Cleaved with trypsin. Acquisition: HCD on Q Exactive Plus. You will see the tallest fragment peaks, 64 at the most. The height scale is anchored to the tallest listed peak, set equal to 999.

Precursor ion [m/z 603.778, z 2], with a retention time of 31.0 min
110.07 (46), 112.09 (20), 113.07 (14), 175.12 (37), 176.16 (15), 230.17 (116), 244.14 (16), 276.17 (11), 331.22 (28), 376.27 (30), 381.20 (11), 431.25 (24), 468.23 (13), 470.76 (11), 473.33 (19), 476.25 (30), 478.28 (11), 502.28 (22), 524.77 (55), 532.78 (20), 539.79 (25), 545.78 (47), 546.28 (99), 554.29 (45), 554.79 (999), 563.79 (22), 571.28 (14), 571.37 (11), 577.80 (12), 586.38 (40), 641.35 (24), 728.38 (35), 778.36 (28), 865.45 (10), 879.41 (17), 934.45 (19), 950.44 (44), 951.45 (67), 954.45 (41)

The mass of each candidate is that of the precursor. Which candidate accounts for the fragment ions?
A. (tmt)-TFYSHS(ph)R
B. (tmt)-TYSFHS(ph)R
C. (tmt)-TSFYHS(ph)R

Result: A, (tmt)-TFYSHS(ph)R. Matched b and y ions per candidate: 6 for A, 4 for B and 4 for C.

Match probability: 0.99
Fragment ions:
110.07 H immonium
112.09 R-NH3 immonium
175.12 y1
230.17 cleaved tag
244.14 y2-H3PO4
331.22 b1
381.20 y3-H3PO4
468.23 y4-H3PO4
478.28 b2
554.79 p-H3PO4²⁺
641.35 b3
728.38 b4
778.36 y6-H3PO4
865.45 b5
934.45 b6-H3PO4